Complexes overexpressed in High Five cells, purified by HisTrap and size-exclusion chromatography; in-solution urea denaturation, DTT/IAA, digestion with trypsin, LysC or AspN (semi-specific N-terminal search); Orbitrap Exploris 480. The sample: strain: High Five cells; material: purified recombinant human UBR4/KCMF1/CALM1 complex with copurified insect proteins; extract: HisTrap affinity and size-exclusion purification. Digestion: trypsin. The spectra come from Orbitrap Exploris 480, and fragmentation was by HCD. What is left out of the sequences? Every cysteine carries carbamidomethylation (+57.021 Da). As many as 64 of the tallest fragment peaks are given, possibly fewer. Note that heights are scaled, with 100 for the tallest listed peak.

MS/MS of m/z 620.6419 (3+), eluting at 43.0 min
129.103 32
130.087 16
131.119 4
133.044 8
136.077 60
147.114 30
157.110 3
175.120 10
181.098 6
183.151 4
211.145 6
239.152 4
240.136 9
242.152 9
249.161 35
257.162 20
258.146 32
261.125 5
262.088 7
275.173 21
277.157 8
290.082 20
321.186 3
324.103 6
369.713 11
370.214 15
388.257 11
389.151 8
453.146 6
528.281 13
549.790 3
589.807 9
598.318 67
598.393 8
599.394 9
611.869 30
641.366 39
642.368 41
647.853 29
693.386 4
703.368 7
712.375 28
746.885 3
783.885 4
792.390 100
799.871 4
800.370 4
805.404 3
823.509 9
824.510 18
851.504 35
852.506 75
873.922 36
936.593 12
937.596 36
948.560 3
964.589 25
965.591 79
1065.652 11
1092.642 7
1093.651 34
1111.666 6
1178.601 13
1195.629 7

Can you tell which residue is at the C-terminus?
Residue: arginine (R).

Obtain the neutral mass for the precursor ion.
1858.904 Da = 3 × (m/z − 1.00728).

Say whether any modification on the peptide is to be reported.
No modification to report.

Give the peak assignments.
133.044: Imm-C(cam), 136.077: Imm-Y, 157.110: y1-H2O, 175.120: y1, 249.161: a2, 277.157: b2, 389.151: CEV internal, 453.146: YCE internal, 549.790: y8++, 589.807: y9-NH3++, 598.318: y9++, 647.853: y10++, 693.386: y5, 703.368: y11-H2O++, 712.375: y11++, 792.390: y12++, 805.404: y6-NH3, 873.922: y13++, 1178.601: y9-NH3, 1195.629: y9

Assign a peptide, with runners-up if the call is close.
IYCEVPYIEQAYRR
Match confidence: 0.99

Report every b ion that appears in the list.
b2.

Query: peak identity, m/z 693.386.
What appears at m/z 693.386 is y5, namely the last 5 residues (QAYRR), charge 1+.

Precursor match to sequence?
The theoretical m/z is 620.6418, which gives an error of +0.1 ppm.

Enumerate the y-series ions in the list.
y1, y5, y8, y9, y10, y11, y12 and y13.